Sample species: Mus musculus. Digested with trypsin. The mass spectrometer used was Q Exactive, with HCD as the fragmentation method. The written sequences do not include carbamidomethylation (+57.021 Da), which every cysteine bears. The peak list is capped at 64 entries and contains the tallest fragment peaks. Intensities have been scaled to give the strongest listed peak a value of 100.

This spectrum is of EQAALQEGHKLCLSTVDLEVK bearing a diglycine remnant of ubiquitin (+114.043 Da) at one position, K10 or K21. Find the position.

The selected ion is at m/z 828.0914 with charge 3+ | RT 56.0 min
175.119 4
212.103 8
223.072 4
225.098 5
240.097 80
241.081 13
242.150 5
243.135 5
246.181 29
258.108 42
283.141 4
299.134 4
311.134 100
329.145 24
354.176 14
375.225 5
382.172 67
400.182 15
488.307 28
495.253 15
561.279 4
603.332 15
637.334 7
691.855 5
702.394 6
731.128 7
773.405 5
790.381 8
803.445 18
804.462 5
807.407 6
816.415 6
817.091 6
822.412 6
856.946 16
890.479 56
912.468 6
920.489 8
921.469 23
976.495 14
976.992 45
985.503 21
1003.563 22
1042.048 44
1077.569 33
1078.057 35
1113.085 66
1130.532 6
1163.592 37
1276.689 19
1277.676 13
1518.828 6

Ion evidence (y2 at 246.181, y8 at 890.479 and y10 at 1163.592) fits K10, not K21. The modification is assigned to K10: EQAALQEGHK[GG]LCLSTVDLEVK.

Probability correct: 0.99
Peak annotations:
b2-H2O 240.097
b2-NH3 241.081
int. LQ 242.150
int. LE 243.135
y2 246.181
b2 258.108
b3-H2O 311.134
b3 329.145
y3 375.225
b4-H2O 382.172
b4 400.182
y4 488.307
b5-H2O 495.253
y5 603.332
y6 702.394
y7 803.445
parent-NH3+++ 822.412
y14++ 856.946
y8 890.479
y15-H2O++ 912.468
y15++ 921.469
y16-H2O++ 976.495
y16-NH3++ 976.992
y16++ 985.503
y9 1003.563
y17++ 1042.048
y18++ 1077.569
y19++ 1113.085
y10 1163.592
y11 1276.689
y12 1518.828